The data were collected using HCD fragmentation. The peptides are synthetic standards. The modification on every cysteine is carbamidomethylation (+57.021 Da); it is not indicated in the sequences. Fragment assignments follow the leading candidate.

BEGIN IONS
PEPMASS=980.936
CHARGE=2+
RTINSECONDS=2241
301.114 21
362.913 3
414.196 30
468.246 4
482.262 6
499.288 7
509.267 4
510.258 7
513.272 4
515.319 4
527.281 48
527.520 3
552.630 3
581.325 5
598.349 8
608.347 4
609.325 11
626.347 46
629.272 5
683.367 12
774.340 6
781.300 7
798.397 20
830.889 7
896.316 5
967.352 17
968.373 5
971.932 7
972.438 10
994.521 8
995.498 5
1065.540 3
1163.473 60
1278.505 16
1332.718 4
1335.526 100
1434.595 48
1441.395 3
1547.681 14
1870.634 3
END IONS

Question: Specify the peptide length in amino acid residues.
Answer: It contains 18 residues.

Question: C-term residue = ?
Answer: Lysine (K).

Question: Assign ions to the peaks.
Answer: y6 781.300, y7 +D 896.316, y8 +A 967.352, y10 +PV 1163.473, y11 +D 1278.505, y12 +G 1335.526, y13 +V 1434.595, y14 +L 1547.681, y14^2+ 774.340, y15^2+ +L 830.889, b3 +DGQ 301.114, b4 +L 414.196, b5 +L 527.281, b6 +V 626.347, b7 +G 683.367, b8 +D 798.397, b10 +PV 994.521, b11 +A 1065.540, b5-H2O 509.267, b5-NH3 510.258, b6-H2O 608.347, b6-NH3 609.325, a5 499.288, a6 598.349, parent-H2O^2+ 971.932, parent-NH3^2+ 972.438

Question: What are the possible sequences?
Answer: DGQLLVGDPVADNCCAEK (99%)

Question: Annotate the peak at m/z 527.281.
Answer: m/z 527.281 is labelled b5, which refers to the first 5 residues (DGQLL), charge 1+.

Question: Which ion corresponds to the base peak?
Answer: m/z 1335.526 represents y12, namely the last 12 residues (GDPVADNCCAEK), charge 1+.

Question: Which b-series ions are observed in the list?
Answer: b3, b4, b5, b6, b7, b8, b10 and b11.